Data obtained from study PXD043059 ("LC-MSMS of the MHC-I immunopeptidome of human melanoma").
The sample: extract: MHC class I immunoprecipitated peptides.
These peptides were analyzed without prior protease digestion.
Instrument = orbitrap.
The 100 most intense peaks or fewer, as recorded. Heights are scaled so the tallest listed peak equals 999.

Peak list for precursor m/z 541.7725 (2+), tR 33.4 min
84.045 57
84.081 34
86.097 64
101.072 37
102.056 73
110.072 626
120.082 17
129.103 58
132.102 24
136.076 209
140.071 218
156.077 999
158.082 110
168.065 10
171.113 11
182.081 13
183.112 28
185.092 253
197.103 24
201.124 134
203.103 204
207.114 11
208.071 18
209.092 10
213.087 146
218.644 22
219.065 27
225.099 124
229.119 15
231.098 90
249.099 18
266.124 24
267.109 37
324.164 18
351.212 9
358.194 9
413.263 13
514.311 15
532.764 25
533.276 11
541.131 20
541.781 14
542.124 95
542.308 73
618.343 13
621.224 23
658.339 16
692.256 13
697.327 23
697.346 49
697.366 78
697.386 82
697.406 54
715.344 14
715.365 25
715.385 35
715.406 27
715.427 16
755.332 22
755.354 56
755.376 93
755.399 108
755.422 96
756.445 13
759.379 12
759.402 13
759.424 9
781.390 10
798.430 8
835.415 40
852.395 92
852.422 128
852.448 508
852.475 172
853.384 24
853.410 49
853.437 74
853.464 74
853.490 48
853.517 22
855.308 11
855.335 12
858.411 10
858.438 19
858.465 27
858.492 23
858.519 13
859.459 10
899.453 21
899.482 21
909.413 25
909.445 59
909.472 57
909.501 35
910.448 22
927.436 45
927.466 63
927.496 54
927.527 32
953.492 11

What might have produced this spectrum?
1) ETPPRFAQH 0.99

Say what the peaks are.
84.045 imm E-H2O; 101.072 imm Q; 102.056 a1; 110.072 imm H; 120.082 imm F; 156.077 y1; 203.103 a2; 213.087 b2-H2O; 231.098 b2; 266.124 y2-H2O; 267.109 y2-NH3; 351.212 PPR internal; 532.764 p-H2O(2+); 658.339 y5; 755.399 y6; 781.390 b7-H2O; 835.415 y7-NH3; 852.448 y7; 909.445 b8-H2O; 910.448 b8-H2O isotope; 927.466 b8; 953.492 y8

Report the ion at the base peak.
Peak at m/z 156.077, assigned y1: the last residue (H), charge 1+.

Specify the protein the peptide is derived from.
Splicing factor, proline- and glutamine-rich (SFPQ, P23246), residues 475 to 483.